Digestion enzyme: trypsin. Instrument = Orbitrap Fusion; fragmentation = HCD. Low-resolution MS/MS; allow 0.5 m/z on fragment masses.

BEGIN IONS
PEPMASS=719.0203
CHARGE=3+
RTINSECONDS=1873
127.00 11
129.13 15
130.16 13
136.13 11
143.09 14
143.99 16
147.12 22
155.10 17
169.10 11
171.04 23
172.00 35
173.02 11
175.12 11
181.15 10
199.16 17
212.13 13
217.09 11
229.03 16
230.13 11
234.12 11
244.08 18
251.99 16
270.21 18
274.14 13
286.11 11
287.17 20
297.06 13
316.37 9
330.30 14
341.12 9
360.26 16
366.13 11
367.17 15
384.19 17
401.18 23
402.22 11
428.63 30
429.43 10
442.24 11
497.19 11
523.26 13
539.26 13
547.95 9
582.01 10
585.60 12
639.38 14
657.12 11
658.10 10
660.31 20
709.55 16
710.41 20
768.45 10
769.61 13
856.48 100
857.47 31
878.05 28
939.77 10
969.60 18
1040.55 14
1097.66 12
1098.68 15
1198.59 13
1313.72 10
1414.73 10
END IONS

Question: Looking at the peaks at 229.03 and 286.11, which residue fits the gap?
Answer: The gap is 57.08, which matches glycine (G), residue mass 57.02.

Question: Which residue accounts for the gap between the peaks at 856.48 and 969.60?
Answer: The separation is 113.12, consistent with leucine or isoleucine (L/I) at residue mass 113.08.

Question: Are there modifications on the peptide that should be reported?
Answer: No, none.

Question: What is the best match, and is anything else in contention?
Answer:
1. NGGGDPTAATDTGALPVHYAAAK (confidence 99%)

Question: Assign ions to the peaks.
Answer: y1 at 147.12, y4 at 360.26, y5 at 523.26, y6 at 660.31, y8 at 856.48, y8²⁺ at 428.63, y9 at 969.60, y10 at 1040.55, y11 at 1097.66, y12 at 1198.59, y13 at 1313.72, y14 at 1414.73, y18²⁺ at 878.05, b2 at 172.00, b3 at 229.03, b4 at 286.11, b5 at 401.18, y1-H2O at 129.13, b2-NH3 at 155.10, imm(Y) at 136.13, y8 M+1 at 857.47

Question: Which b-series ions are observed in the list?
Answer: b2, b3, b4 and b5.